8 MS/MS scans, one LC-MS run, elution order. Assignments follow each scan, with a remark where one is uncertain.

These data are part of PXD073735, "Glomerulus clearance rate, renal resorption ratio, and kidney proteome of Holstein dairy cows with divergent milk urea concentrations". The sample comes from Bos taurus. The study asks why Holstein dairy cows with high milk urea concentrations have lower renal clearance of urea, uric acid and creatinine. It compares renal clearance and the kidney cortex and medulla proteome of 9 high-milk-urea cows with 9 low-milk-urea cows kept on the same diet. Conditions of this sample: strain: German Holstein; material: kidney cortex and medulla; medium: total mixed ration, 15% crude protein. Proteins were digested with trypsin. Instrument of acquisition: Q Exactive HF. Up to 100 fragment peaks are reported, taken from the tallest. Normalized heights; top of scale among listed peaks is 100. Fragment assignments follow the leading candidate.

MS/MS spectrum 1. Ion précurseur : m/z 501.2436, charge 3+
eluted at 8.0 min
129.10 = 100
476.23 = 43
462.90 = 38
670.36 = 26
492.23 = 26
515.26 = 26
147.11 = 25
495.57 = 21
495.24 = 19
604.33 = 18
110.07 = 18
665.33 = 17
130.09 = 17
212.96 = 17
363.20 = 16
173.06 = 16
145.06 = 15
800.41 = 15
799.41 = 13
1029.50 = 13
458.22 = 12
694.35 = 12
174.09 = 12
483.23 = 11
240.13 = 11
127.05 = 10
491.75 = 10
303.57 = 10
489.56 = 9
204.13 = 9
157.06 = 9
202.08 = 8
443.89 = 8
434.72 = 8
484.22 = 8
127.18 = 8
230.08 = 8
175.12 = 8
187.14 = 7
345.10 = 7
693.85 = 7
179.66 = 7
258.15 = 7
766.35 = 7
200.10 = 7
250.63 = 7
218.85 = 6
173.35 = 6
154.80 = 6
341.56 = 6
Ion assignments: 147.11 y1 +K, 476.23 y4 +P(+15.99)SE, 604.33 y5 +K, 515.26 y9++, 665.33 y12++ +GDK, 693.85 y13++ +G, 462.90 y13+++, 173.06 b2 +DG, 230.08 b3 +G, 345.10 b4 +D, 129.10 y1-H2O, 130.09 y1-NH3, 258.15 y2-H2O, 458.22 y4-H2O, 145.06 a2, 202.08 a3, 495.24 parent-H2O+++, 495.57 parent-NH3+++
Peptide: DGGDKPEAQKP(+15.99)SEK 0.75; none of these 0.25

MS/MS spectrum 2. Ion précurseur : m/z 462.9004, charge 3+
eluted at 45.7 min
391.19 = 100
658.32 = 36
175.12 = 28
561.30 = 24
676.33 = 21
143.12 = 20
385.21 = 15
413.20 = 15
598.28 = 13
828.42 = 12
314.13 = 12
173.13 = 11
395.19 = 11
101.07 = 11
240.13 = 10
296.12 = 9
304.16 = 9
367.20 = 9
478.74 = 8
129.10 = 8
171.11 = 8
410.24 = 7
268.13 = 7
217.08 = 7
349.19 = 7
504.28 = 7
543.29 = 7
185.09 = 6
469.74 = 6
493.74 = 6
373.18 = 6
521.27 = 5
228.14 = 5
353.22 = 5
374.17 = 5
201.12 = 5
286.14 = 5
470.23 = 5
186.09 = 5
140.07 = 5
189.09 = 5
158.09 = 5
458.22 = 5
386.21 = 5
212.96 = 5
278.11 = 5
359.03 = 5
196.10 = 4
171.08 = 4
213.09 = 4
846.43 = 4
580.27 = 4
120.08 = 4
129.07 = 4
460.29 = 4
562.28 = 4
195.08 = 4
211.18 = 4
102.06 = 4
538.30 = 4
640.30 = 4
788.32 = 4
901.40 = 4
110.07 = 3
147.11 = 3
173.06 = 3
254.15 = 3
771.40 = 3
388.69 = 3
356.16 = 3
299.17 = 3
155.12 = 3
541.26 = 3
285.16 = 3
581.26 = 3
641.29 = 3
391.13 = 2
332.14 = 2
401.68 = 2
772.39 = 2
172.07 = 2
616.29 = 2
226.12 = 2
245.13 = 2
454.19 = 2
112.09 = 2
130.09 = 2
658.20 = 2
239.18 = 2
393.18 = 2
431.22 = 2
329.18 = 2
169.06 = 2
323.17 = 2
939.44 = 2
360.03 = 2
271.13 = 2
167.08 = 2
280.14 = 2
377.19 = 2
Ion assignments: 175.12 y1 +R, 304.16 y2 +E, 391.19 y3 +S, 196.10 y3++, 504.28 y4 +L, 561.30 y5 +G, 658.32 y6 +D(-18.01), 771.40 y7 +L, 386.21 y7++, 828.42 y8 +G, 478.74 y9++ +Q, 332.14 b3 +ETT, 431.22 b4 +V, 616.29 b6 +QG, 158.09 y1-NH3, 373.18 y3-H2O, 374.17 y3-NH3, 543.29 y5-H2O, 640.30 y6-H2O, 641.29 y6-NH3, 469.74 y9-H2O++, 470.23 y9-NH3++, 213.09 b2-H2O, 314.13 b3-H2O, 413.20 b4-H2O, 541.26 b5-H2O, 598.28 b6-H2O, 102.06 a1, 143.12 int GL-CO, 171.11 int GL, 173.13 int TV-CO, 186.09 int QG, 189.09 int SE-CO, 201.12 int TV, 217.08 int SE, 228.14 int VQ, 268.13 int GLD(-18.01), 285.16 int VQG, 299.17 int QGL, 329.18 int TVQ, 101.07 Q immonium, 112.09 R-NH3 immonium
Peptide: ETTVQGLD(-18.01)GLSER 0.85; none of these 0.15
Molecular formula: C57H95N17O23
Calculated monoisotopic mass: 1385.6787 Da
Error: +0.5 ppm
Taxon: Bos taurus

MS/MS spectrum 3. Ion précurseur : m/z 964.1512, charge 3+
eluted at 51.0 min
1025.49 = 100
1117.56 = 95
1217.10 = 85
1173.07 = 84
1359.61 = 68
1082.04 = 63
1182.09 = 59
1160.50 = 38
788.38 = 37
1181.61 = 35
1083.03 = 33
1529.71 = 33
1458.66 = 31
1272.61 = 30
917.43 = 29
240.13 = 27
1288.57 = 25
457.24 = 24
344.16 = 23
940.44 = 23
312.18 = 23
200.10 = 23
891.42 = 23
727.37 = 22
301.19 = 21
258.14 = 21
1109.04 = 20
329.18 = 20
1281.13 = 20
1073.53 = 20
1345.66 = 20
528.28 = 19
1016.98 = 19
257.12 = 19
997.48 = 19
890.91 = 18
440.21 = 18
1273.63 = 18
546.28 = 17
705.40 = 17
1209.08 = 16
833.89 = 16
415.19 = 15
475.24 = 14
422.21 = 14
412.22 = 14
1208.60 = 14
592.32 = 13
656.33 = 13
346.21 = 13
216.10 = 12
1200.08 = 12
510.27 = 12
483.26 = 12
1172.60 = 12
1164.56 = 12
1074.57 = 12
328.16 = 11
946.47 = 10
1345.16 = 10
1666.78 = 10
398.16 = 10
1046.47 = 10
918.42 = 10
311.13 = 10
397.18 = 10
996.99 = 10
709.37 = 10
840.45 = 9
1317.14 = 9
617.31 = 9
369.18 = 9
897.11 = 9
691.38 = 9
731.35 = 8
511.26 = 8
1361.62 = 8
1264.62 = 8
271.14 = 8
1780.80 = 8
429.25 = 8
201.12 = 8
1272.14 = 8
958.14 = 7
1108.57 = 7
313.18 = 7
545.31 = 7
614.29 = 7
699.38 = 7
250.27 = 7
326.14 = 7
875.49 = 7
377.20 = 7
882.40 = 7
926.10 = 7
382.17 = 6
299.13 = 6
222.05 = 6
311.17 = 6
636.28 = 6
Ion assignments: 312.18 y2 +HR, 475.24 y3 +Y, 546.28 y4 +A, 617.31 y5 +A, 731.35 y6 +N, 788.38 y7 +G, 917.43 y8 +E, 1046.47 y9 +E, 1160.50 y10 +N, 1288.57 y11 +Q, 1359.61 y12 +A, 1458.66 y13 +V, 1529.71 y14 +A, 1666.78 y15 +H, 833.89 y15++, 1780.80 y16 +N, 890.91 y16++, 940.44 y17++ +V, 996.99 y18++ +L, 1025.49 y19++ +G, 1082.04 y20++ +L, 1117.56 y21++ +A, 1181.61 y22++ +Q, 1217.10 y23++ +A, 1281.13 y24++ +Q, 1345.16 y26++ +GA, 897.11 y26+++, 201.12 b2 +LS, 258.14 b3 +G, 329.18 b4 +A, 457.24 b5 +Q, 528.28 b6 +A, 656.33 b7 +Q, 727.37 b8 +A, 840.45 b9 +L, 1172.60 b24++, 636.28 y11-NH3++, 882.40 y16-NH3++, 1016.98 y19-NH3++, 1073.53 y20-NH3++, 1108.57 y21-H2O++, 1109.04 y21-NH3++, 1173.07 y22-NH3++, 1208.60 y23-NH3++, 1272.14 y24-H2O++, 1272.61 y24-NH3++, 240.13 b3-H2O, 311.17 b4-H2O, 440.21 b5-NH3, 510.27 b6-H2O, 511.26 b6-NH3, 709.37 b8-H2O, 301.19 a4, 429.25 a5, 699.38 a8, 958.14 parent-NH3+++, 200.10 int AQ, 216.10 int SGA, 257.12 int GAQ, 271.14 int AQA, 313.18 int QAL, 328.16 int QAQ, 344.16 int SGAQ, 891.42 y16++ isotope, 1345.66 y26++ isotope
Peptide: LSGAQAQALGLVNHAVAQNEEGNAAYHR as its M+1 isotope 0.99
Molecular formula: C122H193N41O41
Calculated monoisotopic mass: 2888.4278 Da
Taxon: Bos taurus

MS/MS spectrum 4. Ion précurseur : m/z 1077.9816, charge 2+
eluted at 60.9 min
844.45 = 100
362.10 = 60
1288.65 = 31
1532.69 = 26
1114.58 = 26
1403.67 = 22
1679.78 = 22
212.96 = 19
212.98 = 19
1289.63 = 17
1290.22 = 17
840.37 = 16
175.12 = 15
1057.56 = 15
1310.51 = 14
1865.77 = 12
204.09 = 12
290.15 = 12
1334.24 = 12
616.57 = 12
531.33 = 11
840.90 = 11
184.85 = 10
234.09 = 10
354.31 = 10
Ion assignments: 175.12 y1 +R, 290.15 y2 +D, 531.33 y4 +LK, 844.45 y7 +PSE, 1057.56 y9 +NV, 1114.58 y10 +G, 1288.65 y11 +C(+71.04), 1403.67 y12 +D, 1532.69 y13 +E, 1679.78 y14 +F, 362.10 b3 +DDM, 1310.51 b11
Peptide: DDMIFEDC(+71.04)GNVPSELKDR as its M+1 isotope 0.99
Molecular formula: C89H140N24O34S2
Calculated monoisotopic mass: 2152.9405 Da
Taxon: Bos taurus

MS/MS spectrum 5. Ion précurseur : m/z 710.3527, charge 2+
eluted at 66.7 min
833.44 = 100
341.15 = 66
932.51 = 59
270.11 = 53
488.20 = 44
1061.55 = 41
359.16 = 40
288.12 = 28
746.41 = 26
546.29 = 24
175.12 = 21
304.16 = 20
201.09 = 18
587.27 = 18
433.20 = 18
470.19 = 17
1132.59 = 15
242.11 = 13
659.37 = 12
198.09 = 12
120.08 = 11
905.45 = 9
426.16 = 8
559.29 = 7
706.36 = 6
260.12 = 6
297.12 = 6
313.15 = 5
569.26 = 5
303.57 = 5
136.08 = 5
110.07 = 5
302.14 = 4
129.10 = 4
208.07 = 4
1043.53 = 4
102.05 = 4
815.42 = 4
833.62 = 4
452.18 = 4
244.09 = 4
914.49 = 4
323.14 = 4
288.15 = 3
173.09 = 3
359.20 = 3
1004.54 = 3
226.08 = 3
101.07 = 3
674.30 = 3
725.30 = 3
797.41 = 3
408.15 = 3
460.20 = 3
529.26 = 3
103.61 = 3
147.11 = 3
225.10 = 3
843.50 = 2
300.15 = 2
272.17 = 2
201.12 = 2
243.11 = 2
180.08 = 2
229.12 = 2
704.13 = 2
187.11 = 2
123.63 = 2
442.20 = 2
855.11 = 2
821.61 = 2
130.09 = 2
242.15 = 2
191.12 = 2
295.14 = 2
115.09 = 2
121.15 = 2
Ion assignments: 175.12 y1 +R, 304.16 y2 +E, 433.20 y3 +E, 546.29 y4 +L, 659.37 y5 +I, 746.41 y6 +S, 833.44 y7 +S, 932.51 y8 +V, 1061.55 y9 +E, 1132.59 y10 +A, 288.12 b3 +(+27.99)-TGT, 359.16 b4 +A, 488.20 b5 +E, 587.27 b6 +V, 674.30 b7 +S, 529.26 y4-NH3, 914.49 y8-H2O, 1043.53 y9-H2O, 270.11 b3-H2O, 341.15 b4-H2O, 470.19 b5-H2O, 569.26 b6-H2O, 102.05 a1, 260.12 a3, 460.20 a5, 173.09 int TA, 187.11 int VS, 201.09 int AE, 201.12 int SI, 229.12 int EV, 300.15 int AEV, 302.14 int TAE
Peptide: (+27.99)-TGTAEVSSILEER 0.90
Molecular formula: C58H98N16O25
Calculated monoisotopic mass: 1418.6889 Da
Error: +1.4 ppm
Taxon: Bos taurus

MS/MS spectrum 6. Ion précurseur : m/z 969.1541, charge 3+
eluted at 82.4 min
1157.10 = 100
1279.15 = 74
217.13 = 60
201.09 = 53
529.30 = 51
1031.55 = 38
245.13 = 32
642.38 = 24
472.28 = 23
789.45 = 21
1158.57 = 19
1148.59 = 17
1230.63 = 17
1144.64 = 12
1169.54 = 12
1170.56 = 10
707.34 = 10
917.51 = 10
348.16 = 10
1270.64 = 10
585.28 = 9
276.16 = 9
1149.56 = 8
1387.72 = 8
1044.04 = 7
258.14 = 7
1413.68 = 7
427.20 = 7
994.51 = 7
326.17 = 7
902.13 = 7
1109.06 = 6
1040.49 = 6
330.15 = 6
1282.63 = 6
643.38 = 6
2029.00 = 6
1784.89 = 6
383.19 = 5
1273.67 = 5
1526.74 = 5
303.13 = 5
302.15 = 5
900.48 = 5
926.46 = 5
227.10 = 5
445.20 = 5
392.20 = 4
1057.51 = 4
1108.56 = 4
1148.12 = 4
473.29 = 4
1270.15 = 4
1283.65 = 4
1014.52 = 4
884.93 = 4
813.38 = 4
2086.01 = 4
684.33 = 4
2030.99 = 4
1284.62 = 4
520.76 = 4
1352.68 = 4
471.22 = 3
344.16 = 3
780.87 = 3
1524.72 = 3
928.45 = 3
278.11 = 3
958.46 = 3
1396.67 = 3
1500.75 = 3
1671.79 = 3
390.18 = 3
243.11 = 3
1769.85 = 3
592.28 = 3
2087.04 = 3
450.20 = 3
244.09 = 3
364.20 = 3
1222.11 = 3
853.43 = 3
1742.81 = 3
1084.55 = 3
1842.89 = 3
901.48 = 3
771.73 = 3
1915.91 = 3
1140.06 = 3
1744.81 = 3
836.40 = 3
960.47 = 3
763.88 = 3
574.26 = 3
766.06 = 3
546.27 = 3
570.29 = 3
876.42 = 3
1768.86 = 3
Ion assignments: 276.16 y2 +EK, 472.28 y4 +PV, 529.30 y5 +G, 642.38 y6 +L, 789.45 y7 +F, 917.51 y8 +Q, 1031.55 y9 +N, 1144.64 y10 +I, 1273.67 y11 +E, 1387.72 y12 +N, 994.51 y17++, 1044.04 y18++ +V, 1108.56 y19++ +E, 1157.10 y20++ +P, 1230.63 y21++ +F, 1279.15 y22++ +P, 1352.68 y23++ +F, 902.13 y23+++, 201.09 b2 +EA, 348.16 b3 +F, 445.20 b4 +P, 592.28 b5 +F, 258.14 y2-H2O, 900.48 y8-NH3, 1014.52 y9-NH3, 1148.59 y20-NH3++, 1222.11 y21-NH3++, 1270.15 y22-H2O++, 1270.64 y22-NH3++, 330.15 b3-H2O, 427.20 b4-H2O, 574.26 b5-H2O, 1742.81 b15-H2O, 928.45 b16-H2O++, 217.13 int FP-CO, 227.10 int PE, 243.11 int NQ, 244.09 int NE, 245.13 int FP, 326.17 int PEV, 383.19 int GPVE, 390.18 int NQF, 392.20 int FPF, 471.22 int PFPE, 570.29 int PFPEV, 684.33 int PEVSRD, 1109.06 y19++ isotope
Peptide: EAFPFPEVSRDELNEINQFLGPVEK as its M+1 isotope 0.99
Molecular formula: C132H198N32O42
Calculated monoisotopic mass: 2903.4341 Da
Taxon: Bos taurus

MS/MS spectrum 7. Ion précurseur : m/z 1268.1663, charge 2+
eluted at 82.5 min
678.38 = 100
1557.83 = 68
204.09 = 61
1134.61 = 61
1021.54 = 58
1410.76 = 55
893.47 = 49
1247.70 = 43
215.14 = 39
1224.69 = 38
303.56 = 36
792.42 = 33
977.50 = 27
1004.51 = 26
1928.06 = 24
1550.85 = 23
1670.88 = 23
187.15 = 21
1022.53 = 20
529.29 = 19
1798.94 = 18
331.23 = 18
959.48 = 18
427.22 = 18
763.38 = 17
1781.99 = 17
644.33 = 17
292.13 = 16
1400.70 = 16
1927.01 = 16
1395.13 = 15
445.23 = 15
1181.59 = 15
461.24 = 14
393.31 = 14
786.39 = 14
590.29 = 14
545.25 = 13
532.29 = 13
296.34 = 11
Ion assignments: 331.23 y3 +LAK, 678.38 y6 +PSY, 792.42 y7 +N, 893.47 y8 +T, 1021.54 y9 +Q, 1134.61 y10 +L, 1247.70 y11 +L, 1410.76 y12 +Y, 1557.83 y13 +F, 1798.94 y15 +QL, 1927.01 y16 +Q, 215.14 b2 +TL, 445.23 b4 +ET, 977.50 b8, 1400.70 b11 +FYL, 1004.51 y9-NH3, 427.22 b4-H2O, 590.29 b5-H2O, 959.48 b8-H2O, 187.15 a2, 461.24 int PSYL
Peptide: TLETYQQLFYLLQTNPSYLAK as its M+1 isotope 0.99
Molecular formula: C119H180N26O35
Calculated monoisotopic mass: 2533.3104 Da
Taxon: Bos taurus

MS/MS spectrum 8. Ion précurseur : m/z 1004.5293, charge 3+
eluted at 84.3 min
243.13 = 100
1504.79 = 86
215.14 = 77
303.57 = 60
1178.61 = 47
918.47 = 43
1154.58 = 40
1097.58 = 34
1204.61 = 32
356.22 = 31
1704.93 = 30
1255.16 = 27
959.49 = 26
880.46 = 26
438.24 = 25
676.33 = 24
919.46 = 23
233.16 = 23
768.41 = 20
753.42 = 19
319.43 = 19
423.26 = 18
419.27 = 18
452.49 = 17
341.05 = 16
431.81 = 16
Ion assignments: 438.24 y3 +YQK, 918.47 y7, 1704.93 y15, 1154.58 y21++, 243.13 b2 +EL, 356.22 b3 +L, 1178.61 b11, 215.14 a2
Peptide: ELLFTVDSSVSQSIGGVILFHETLYQK as its M+1 isotope 0.70; ELLFTVDSSVSQ(+0.98)SIGGVILFHETLYQK 0.15; none of these 0.15
Taxon: Bos taurus